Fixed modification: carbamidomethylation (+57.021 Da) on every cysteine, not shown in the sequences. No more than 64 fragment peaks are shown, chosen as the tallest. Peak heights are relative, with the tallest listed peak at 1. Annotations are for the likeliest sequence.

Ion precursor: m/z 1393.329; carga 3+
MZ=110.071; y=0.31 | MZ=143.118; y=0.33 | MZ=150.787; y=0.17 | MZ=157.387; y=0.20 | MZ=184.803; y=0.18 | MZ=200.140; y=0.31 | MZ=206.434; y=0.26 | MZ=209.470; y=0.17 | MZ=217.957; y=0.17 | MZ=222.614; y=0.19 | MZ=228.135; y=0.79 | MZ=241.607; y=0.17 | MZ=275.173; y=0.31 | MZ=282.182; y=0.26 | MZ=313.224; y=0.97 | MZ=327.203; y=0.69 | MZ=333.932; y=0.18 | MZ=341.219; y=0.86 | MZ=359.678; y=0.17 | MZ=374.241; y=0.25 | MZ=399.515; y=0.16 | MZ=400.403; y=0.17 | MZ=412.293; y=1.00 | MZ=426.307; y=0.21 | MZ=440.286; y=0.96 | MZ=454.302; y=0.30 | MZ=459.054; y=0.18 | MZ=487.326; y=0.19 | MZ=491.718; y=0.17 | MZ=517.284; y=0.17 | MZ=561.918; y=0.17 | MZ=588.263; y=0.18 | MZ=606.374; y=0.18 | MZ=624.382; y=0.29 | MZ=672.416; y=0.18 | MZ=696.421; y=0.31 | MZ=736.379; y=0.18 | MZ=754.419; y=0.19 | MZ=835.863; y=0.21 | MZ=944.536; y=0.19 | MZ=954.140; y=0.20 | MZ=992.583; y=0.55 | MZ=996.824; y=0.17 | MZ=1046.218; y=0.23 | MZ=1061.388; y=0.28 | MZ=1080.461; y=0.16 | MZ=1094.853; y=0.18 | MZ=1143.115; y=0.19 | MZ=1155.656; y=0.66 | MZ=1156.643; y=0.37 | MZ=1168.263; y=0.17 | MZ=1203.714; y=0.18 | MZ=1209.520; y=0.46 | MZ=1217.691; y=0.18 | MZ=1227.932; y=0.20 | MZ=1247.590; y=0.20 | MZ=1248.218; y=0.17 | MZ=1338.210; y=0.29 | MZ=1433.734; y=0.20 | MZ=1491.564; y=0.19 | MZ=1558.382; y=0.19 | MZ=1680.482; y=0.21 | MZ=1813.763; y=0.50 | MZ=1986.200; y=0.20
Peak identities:
| m/z | ion |
|---|---|
| 275.173 | y2 |
| 374.241 | y3 |
| 487.326 | y4 |
| 624.382 | y5 |
| 992.583 | y9 |
| 1155.656 | y10 |
| 1433.734 | y12 |
| 228.135 | b3 |
| 341.219 | b4 |
| 440.286 | b5 |
| 143.118 | a2 |
| 200.140 | a3 |
| 313.224 | a4 |
| 412.293 | a5 |
| 327.203 | int GGIV |
| 110.071 | H immonium |
Peptide: LGGIVLPNDGQCHLENNMYTMSHYYDYPSIAHLVQK
Match confidence: 0.90
Mods: only the fixed ones | Formula: C185H277N49O56S3 | Share of listed intensity explained: 46% | Cleavages seen: 10 of 35 | Protein's organism: Homo sapiens | Observed mass: 4176.965 Da | Stretches of unproven order: L1-G3, L6-Y24, Y25-D26, P28-A31, Q35-K36

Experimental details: The origin of the sample is Homo sapiens. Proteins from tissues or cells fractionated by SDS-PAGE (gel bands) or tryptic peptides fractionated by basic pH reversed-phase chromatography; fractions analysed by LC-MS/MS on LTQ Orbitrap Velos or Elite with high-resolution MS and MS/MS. Recorded for this sample: clinical group: histologically normal; time: adult; material: urinary bladder; extract: basic reversed-phase peptide fractionation; method: basic reversed-phase fractionation, LTQ Orbitrap Elite; fraction: 03. The peptides result from digestion with trypsin. Fragmentation type: HCD.